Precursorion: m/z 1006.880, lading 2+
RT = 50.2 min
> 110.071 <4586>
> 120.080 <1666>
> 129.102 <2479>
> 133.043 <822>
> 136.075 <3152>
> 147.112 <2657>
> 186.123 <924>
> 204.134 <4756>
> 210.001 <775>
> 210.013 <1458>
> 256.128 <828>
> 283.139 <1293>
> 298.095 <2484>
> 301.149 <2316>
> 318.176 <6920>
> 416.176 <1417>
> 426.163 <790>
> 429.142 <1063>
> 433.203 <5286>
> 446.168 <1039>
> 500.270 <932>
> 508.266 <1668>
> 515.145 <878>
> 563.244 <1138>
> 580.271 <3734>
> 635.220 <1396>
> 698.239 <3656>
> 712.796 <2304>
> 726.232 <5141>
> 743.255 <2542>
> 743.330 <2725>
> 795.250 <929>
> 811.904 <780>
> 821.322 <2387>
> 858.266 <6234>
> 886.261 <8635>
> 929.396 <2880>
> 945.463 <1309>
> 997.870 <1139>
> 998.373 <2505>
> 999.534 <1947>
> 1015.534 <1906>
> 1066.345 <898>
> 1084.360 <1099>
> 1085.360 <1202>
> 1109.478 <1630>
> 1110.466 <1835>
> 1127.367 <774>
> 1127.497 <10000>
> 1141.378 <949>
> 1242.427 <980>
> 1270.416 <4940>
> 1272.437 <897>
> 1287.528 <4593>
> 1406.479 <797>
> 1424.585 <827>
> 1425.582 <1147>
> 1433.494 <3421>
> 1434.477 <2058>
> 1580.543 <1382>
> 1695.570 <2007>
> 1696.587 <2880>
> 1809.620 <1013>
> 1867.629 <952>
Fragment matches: y1 147.112; y2 204.134; y3 318.176; y4 433.203; y5 580.271; y6 743.330; y8 929.396; y10 1127.497; y11 1287.528; y12 1424.585; y12^2+ 712.796; y14^2+ 821.322; b4 429.142; b6 726.232; b7 886.261; b9 1084.360; b10 1141.378; b11 1270.416; b12 1433.494; b13 1580.543; b14 1695.570; b15 1809.620; y1-H2O 129.102; y2-H2O 186.123; y3-NH3 301.149; y4-NH3 416.176; y5-NH3 563.244; y10-H2O 1109.478; y10-NH3 1110.466; b9-H2O 1066.345; a6 698.239; a7 858.266; a11 1242.427; prec-H2O^2+ 997.870; prec-NH3^2+ 998.373; int PTG 256.128; int C(cam)H 298.095; int YFD 426.163; int LDGC(cam) 446.168; int GC(cam)HC(cam) 515.145; immonium H 110.071; immonium F 120.080; immonium C(cam) 133.043; immonium Y 136.075; b9 M+1 1085.360; y12 M+1 1425.582; b14 M+1 1696.587
ID: C(pyrocam)LDGC(cam)HC(cam)PTGEYFDNGK (0.70); alternatively something unlisted (0.30)
Precursor neutral mass: 2011.745 Da

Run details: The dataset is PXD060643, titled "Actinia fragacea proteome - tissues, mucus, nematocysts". The origin of the sample is Actinia fragacea. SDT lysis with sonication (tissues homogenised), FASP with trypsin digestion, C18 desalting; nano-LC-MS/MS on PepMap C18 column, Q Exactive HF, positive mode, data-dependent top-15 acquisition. Conditions of this sample: extract: SDT buffer protein extract, trypsin digest. The digesting enzyme was trypsin. The experiment used Q Exactive HF as its mass spectrometer.